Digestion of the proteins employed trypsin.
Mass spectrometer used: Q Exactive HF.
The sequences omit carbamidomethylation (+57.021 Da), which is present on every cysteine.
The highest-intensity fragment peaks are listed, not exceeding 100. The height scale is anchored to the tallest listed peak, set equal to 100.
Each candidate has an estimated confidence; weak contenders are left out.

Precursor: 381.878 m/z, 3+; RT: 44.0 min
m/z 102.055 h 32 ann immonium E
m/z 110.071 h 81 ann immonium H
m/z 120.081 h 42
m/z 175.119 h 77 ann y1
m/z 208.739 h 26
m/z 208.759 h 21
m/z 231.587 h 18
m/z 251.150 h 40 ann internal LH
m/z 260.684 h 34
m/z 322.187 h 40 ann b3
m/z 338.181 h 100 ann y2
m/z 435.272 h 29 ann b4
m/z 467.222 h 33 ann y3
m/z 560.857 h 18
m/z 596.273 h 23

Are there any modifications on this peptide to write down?
Negative.

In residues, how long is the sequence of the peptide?
It has 9 residues.

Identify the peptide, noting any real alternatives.
ALHLLEEYR
Probability correct: 99%